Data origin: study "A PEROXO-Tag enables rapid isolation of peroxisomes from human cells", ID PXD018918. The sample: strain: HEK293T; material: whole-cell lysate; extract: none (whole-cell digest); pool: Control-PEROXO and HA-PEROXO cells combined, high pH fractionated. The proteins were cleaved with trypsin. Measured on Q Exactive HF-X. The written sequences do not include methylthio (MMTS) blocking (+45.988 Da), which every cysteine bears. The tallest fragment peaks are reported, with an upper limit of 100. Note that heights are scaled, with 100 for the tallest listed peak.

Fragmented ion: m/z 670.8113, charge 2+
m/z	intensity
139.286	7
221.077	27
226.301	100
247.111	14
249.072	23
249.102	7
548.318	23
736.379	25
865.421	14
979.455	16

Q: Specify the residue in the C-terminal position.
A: Arginine (R).

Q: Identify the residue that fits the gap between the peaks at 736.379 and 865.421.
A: gap=129.042; residue=glutamate (E); residue mass=129.043

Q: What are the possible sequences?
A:
* CVLNEGMPIYR (99%)

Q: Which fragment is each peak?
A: a2 (221.077); b2 (249.072); y4 (548.318); y6 (736.379); y7 (865.421); y8 (979.455)

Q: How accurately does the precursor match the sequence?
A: The error is -0.5 ppm relative to the theoretical m/z of 670.8116.

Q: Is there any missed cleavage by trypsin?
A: It has none.

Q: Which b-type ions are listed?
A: b2.

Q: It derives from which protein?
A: DnaJ homolog subfamily A member 1 (DNAJA1, P31689), residues 302 to 312.